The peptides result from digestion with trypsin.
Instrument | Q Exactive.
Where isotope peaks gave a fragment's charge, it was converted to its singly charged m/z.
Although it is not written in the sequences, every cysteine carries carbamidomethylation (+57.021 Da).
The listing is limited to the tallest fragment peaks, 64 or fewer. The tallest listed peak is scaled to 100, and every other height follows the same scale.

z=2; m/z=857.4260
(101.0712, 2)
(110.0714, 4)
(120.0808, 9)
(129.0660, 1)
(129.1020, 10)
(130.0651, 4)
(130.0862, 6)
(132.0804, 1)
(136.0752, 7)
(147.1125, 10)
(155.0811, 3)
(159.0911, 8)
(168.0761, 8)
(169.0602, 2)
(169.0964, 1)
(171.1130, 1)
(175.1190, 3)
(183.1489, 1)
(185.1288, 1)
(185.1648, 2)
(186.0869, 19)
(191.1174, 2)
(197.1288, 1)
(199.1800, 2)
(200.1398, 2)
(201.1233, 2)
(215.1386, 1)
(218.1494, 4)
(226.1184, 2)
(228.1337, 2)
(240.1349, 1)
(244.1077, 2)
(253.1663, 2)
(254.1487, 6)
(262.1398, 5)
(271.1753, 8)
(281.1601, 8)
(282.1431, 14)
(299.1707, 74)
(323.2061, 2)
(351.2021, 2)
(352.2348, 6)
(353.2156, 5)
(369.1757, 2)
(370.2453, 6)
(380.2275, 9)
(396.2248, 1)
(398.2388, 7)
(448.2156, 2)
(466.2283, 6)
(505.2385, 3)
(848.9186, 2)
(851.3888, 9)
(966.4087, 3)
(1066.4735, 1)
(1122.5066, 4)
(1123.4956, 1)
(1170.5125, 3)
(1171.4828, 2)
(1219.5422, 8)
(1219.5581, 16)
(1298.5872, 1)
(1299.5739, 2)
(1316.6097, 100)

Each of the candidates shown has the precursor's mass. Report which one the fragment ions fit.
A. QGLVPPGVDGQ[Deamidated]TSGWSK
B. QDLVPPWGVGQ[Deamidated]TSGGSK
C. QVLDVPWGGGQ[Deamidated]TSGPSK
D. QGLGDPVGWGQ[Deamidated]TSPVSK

A: QGLVPPGVDGQ[Deamidated]TSGWSK.

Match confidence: 0.90
What each peak is:
a1 101.0712
y1-H2O 129.1020
y1-NH3 130.0862
y1 147.1125
int PG 155.0811
imm. W 159.0911
b2-H2O 168.0761
b2-NH3 169.0602
int GL 171.1130
b2 186.0869
int VP 197.1288
int GW 244.1077
int PGV 254.1487
a3 271.1753
b3-H2O 281.1601
b3-NH3 282.1431
b3 299.1707
int VPPG 351.2021
int PGVD 369.1757
a4 370.2453
b4-H2O 380.2275
b4 398.2388
int PPGVD 466.2283
precursor-NH3^2 848.9186
y8 851.3888
y9 966.4087
y11 1122.5066
y12 1219.5581
y13-H2O 1298.5872
y13-NH3 1299.5739
y13 1316.6097